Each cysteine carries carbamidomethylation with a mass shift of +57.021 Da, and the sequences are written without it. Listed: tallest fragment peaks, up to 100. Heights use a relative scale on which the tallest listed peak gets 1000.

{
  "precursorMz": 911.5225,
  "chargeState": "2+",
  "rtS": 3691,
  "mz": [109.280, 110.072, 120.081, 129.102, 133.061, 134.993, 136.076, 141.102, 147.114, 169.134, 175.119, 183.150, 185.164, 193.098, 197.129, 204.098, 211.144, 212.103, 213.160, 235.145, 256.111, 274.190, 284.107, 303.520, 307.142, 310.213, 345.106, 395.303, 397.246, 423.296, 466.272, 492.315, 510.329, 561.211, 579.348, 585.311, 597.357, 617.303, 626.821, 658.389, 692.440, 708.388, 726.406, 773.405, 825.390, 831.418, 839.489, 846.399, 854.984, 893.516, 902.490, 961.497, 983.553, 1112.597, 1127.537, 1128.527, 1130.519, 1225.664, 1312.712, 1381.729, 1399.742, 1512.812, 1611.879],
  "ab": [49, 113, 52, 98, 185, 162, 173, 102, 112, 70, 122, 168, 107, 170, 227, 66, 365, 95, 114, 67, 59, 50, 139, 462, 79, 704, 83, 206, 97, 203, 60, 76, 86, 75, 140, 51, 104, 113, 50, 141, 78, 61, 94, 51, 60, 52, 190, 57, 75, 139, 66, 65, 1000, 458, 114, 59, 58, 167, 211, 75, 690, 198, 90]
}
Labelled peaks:
* 175.12 = y1 +R
* 274.19 = y2 +V
* 658.39 = y6
* 983.55 = y9 +PLD
* 1112.60 = y10 +E
* 1312.71 = y12 +SL
* 1399.74 = y13 +S
* 854.98 = y16++ +PVI
* 211.14 = b2 +LP
* 310.21 = b3 +V
* 423.30 = b4 +I
* 510.33 = b5 +S
* 597.36 = b6 +S
* 839.49 = b8 +LE
* 1381.73 = y13-H2O
* 492.32 = b5-H2O
* 579.35 = b6-H2O
* 692.44 = b7-H2O
* 183.15 = a2
* 395.30 = a4
* 169.13 = internal PV-CO
* 185.16 = internal VI-CO
* 197.13 = internal PV
* 213.16 = internal VI
* 397.25 = internal PVIS
Putative IDs:
- LPVISSLEPLDEAALVR, probability 0.99
Chemical formula: C82H140N20O26 | Share of listed intensity explained: 59% | Backbone bonds with an ion: 11 of 16 | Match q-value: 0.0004 | Source protein: ATP-dependent Clp protease ATP-binding subunit ClpX (clpX, A0ABT6TDD7) | Position in protein: 303-319 | Measured neutral mass: 1821.030 Da | Order not fixed by the main ion series: P9-D11, E12-L15

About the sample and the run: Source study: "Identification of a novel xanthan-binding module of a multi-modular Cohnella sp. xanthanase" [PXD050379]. Taxonomy: Cohnella sp. Experimental condition: strain: 56 VKM B-36720; genome: JAZDQE000000000; material: culture supernatant (secretome); extract: in-gel tryptic digest. Protein digestion was performed with trypsin. Acquired on Q Exactive HF with HCD.